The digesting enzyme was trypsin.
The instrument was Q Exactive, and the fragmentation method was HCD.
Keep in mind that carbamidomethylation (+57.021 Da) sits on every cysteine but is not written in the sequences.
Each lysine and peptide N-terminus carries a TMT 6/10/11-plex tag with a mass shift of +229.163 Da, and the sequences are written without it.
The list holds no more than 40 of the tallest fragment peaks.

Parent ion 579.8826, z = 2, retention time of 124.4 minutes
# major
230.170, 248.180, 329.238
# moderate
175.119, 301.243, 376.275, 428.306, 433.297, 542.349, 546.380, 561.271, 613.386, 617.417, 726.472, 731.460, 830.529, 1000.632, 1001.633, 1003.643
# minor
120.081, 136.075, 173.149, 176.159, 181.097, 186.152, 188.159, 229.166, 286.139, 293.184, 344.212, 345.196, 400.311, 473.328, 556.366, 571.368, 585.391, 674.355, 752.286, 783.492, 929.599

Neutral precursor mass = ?
Take the m/z, subtract 1.00728, multiply what remains by 2, and you get 1157.751 Da.

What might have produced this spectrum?
VVNALGK
Probability: 0.99
Other candidates: none

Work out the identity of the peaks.
- whole tag, 230.17
- a1, 301.24
- b1, 329.24
- y1, 376.28
- a2, 400.31
- b2, 428.31
- y2, 433.30
- b3, 542.35
- y3, 546.38
- prec-17^2+, 571.37
- a4, 585.39
- b4, 613.39
- y4, 617.42
- b5, 726.47
- y5, 731.46
- b6, 783.49
- y6, 830.53

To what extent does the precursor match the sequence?
The calculated m/z comes out at 579.8842, for an error of -2.7 ppm.